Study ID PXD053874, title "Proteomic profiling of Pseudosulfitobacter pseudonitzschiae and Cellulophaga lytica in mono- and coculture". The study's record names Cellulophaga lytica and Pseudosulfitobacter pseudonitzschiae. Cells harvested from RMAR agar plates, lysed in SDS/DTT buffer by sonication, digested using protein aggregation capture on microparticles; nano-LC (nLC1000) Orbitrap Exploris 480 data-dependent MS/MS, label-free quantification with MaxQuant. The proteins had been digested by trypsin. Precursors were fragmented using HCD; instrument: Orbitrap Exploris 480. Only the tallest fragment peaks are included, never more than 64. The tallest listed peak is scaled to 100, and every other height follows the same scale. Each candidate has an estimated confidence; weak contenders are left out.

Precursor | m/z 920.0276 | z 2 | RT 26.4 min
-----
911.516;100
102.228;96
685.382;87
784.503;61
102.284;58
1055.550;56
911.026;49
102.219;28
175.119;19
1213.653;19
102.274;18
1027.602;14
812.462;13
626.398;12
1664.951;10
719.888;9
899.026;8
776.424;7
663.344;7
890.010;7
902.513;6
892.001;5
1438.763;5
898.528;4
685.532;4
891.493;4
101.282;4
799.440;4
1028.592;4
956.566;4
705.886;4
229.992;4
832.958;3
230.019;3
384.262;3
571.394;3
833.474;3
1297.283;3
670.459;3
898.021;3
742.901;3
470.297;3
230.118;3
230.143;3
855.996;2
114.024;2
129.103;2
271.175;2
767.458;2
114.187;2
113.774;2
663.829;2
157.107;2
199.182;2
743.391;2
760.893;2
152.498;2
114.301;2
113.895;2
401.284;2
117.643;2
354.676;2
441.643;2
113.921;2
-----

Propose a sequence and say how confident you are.
KILDRGEAGDNVGILLR
Est. probability: 99%

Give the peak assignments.
y1-H2O	157.107
y1	175.119
y2-NH3	271.175
y3-NH3	384.262
y3	401.284
b4	470.297
y5	571.394
b5	626.398
b13^2	663.344
y6	670.459
y13^2	685.382
b14^2	719.888
y14^2	742.901
b15^2	776.424
y7	784.503
y15^2	799.440
b7	812.462
b16^2	832.958
parent-H2O^2	911.026
parent-NH3^2	911.516
y9	956.566
y10	1027.602
b10	1055.550
y12	1213.653
b14	1438.763
b16	1664.951

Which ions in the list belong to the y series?
y1, y3, y5, y6, y7, y9, y10, y12, y13, y14 and y15.

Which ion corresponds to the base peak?
m/z 911.516 is assigned as parent-NH3^2, that is, the whole peptide after loss of ammonia.

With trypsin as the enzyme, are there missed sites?
The sequence shows 2: after K1 and R5.

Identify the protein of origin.
Elongation factor Tu (tuf, F0RA37, Cellulophaga lytica), residues 265 to 281.